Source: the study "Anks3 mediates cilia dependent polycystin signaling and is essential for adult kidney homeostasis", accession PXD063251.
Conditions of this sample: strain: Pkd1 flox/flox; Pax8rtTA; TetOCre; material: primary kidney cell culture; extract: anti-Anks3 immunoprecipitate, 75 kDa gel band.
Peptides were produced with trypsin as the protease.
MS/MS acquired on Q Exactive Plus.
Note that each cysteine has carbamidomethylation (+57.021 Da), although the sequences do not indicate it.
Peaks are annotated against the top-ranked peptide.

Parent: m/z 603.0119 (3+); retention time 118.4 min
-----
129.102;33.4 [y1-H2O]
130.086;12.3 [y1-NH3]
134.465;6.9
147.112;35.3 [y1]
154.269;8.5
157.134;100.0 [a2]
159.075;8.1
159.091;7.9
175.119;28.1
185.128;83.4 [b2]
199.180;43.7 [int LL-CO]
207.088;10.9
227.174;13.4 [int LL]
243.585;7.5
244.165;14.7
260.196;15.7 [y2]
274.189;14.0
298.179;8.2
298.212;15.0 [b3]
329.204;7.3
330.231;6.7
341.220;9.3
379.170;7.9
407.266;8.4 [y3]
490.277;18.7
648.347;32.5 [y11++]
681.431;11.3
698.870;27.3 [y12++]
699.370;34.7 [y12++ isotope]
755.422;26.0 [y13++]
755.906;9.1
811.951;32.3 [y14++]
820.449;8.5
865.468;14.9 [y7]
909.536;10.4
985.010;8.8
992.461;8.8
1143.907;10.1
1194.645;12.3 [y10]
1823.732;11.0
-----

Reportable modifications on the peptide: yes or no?
No, there is none to report.

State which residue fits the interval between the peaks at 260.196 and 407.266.
The spacing comes out at 147.070. That corresponds to phenylalanine (F), residue mass 147.068.

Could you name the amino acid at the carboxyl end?
That is lysine (K).

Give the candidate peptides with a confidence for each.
{"ALLLTTSNKEDTLFLK": "very high, 99%"}

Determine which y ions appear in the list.
y1, y2, y3, y7, y10, y11, y12, y13 and y14.

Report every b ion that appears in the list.
b2 and b3.